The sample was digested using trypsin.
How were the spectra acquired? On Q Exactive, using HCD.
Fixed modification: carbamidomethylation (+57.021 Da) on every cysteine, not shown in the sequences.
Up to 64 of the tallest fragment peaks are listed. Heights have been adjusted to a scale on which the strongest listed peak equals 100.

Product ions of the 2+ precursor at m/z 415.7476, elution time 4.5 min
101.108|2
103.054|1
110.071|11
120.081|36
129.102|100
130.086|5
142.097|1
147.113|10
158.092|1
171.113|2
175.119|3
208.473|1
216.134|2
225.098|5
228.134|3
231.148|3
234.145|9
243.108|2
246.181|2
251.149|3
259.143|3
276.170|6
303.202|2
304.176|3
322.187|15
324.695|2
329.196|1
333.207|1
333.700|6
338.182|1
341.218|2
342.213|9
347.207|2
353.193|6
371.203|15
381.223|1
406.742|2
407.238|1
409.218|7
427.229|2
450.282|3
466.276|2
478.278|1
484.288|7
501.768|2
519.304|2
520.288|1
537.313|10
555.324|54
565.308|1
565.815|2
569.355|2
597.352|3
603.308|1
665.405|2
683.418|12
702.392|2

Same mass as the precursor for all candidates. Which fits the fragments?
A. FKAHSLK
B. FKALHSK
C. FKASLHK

The answer is B.

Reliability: 99%
Assignments: y_1 147.113, y_2 234.145, y_3 371.203, y_4 484.288, y_5 555.324, y_6 683.418, y_6(2+) 342.213, b_2 276.170, b_3 347.207, b_5 597.352, y_1-18 129.102, y_1-17 130.086, y_2-18 216.134, y_3-18 353.193, y_4-18 466.276, y_5-18 537.313, y_6-18 665.405, y_6-18(2+) 333.207, y_6-17(2+) 333.700, b_2-17 259.143, b_3-18 329.196, a_5 569.355, prec-18(2+) 406.742, prec-17(2+) 407.238, internal-HS 225.098, internal-LH 251.149, internal-ALH 322.187, internal-LHS 338.182, internal-ALHS 409.218, internal-KALH 450.282, imm(K) 101.108, imm(H) 110.071, imm(F) 120.081